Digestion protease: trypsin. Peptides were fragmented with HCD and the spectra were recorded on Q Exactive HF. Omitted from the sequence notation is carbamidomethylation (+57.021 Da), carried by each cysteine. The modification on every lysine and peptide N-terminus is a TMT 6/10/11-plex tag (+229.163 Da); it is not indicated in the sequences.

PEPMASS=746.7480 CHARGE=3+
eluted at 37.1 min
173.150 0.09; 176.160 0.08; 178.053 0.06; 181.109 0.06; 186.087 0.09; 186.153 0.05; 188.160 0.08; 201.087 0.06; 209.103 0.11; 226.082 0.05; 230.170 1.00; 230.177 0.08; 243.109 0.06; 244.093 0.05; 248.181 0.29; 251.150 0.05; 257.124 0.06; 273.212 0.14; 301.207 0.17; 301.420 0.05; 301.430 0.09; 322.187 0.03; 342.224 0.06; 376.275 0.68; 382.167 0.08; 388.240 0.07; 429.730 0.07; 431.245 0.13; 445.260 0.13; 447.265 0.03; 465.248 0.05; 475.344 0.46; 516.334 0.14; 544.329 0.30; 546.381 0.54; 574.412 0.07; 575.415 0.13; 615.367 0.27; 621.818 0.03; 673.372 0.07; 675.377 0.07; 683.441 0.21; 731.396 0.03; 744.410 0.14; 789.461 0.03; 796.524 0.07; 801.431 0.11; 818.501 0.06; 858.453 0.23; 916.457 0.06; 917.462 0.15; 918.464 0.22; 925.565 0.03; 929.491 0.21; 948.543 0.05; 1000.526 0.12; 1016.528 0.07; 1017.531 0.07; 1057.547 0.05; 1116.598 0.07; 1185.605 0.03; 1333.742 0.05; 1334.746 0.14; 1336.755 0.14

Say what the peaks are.
230.17 [whole tag], 376.28 [y1], 546.38 [y3], 475.34 [y2], 544.33 [b3], 615.37 [b4], 858.45 [b7], 683.44 [y4], 929.49 [b8], 744.41 [b5], 516.33 [a3], 431.25 [b2], 1000.53 [b9], 209.10 [int HA], 801.43 [b6], 186.09 [int GQ], 796.52 [y5], 257.12 [int AGQ], 201.09 [int AE], 181.11 [int HA-CO], 243.11 [int GQG], 342.22 [y4++], 1057.55 [b10], 226.08 [int EGG-H2O], 251.15 [int LH], 244.09 [int EGG], 925.57 [y6], 322.19 [int LHA], 1185.61 [b11]

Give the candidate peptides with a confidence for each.
SNIAEGGAAGQGAELHAVK
ID confidence: 99%
Another precursor seems to contribute: ASGVEGADVVK (2+, m/z 745.44): 388.24 [b2], 445.26 [b3], 574.41 [y3], 673.37 [b5], 916.46 [b8]